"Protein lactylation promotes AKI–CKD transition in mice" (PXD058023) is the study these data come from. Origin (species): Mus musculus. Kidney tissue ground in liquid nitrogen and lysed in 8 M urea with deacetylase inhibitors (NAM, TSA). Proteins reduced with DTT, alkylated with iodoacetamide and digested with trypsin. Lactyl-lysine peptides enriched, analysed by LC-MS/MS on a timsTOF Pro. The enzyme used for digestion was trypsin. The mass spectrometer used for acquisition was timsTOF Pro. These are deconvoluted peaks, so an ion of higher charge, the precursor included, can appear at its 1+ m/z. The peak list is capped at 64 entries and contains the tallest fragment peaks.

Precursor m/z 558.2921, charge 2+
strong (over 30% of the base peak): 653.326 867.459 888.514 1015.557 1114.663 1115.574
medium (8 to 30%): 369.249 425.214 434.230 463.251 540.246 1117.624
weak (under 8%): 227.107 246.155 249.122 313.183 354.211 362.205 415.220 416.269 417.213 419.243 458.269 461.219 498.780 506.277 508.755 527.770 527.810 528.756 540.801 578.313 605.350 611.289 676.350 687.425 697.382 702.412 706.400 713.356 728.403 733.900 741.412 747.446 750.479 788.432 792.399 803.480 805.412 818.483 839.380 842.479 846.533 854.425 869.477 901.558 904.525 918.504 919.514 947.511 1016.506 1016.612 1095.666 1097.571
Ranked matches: {"TFK[hydroxyisobutyryl]LDYSR": "very likely, 90%"}
Elemental formula: C51H78N12O16 | Monoisotopic mass: 1114.5659 Da | Precursor error: +3.4 ppm | Share of listed intensity explained: 37% | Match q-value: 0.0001 | Precursor neutral mass: 1114.570 Da | Stretches of unproven order: T1-F2, S7-R8
Fragment annotation: {"249.12": "b2", "425.21": "y3", "434.23": "y6^2", "463.25": "b3", "540.25": "y4", "653.33": "y5", "854.43": "b6", "867.46": "y6", "1115.57": "prec"}